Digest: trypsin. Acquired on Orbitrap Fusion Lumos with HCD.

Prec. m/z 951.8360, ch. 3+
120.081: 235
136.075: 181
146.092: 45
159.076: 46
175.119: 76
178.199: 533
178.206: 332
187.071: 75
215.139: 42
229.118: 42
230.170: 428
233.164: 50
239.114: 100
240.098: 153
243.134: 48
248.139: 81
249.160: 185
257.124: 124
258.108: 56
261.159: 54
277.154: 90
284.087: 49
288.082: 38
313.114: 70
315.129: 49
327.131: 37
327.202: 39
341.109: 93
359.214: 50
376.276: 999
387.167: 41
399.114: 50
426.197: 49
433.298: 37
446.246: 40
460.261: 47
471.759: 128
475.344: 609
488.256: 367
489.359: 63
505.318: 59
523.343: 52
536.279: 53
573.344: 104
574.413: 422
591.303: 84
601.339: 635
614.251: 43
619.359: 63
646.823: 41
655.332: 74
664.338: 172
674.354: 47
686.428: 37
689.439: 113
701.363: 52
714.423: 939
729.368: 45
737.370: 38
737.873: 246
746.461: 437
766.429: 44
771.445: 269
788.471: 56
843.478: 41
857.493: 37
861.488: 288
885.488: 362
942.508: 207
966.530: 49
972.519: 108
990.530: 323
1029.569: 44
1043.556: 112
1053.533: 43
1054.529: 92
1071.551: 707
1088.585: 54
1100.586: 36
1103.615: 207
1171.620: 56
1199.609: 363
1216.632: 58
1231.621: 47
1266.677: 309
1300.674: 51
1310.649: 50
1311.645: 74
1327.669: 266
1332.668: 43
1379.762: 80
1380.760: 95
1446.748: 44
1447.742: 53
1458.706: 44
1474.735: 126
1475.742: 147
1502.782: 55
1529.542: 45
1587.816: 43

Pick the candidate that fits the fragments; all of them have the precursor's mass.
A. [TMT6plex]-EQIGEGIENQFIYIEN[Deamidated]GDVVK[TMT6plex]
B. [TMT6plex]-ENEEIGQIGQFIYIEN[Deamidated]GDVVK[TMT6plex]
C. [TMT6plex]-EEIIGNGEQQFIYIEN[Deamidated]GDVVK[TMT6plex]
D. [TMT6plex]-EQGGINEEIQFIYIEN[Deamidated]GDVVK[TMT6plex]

Final answer: C, [TMT6plex]-EEIIGNGEQQFIYIEN[Deamidated]GDVVK[TMT6plex].

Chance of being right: 99%
Ion assignments: 120.081 = F immonium, 136.075 = Y immonium, 159.076 = int(GE-28), 187.071 = int(GE), 215.139 = int(EI-28), 230.170 = cleaved tag, 233.164 = int(FI-28), 240.098 = int(EQ-18), 243.134 = int(EI), 249.160 = int(IY-28), 257.124 = int(QQ), 258.108 = int(EQ), 261.159 = int(FI), 277.154 = int(IY), 288.082 = int(N[Deamidated]GD), 315.129 = int(GEQ), 359.214 = b1, 376.276 = y1, 460.261 = a2, 475.344 = y2, 488.256 = b2, 573.344 = a3, 574.413 = y3, 601.339 = b3, 686.428 = a4, 689.439 = y4, 714.423 = b4, 746.461 = y5, 771.445 = b5, 843.478 = y6-18, 857.493 = a6, 861.488 = y6, 885.488 = b6, 942.508 = b7, 972.519 = y7-18, 990.530 = y7, 1043.556 = a8, 1053.533 = b8-18, 1054.529 = b8-17, 1071.551 = b8, 1103.615 = y8, 1171.620 = a9, 1199.609 = b9, 1266.677 = y9, 1310.649 = b10-17, 1311.645 = b10-17 iso1, 1327.669 = b10, 1379.762 = y10, 1380.760 = y10 iso1, 1446.748 = a11, 1447.742 = a11 iso1, 1474.735 = b11, 1475.742 = b11 iso1, 1587.816 = b12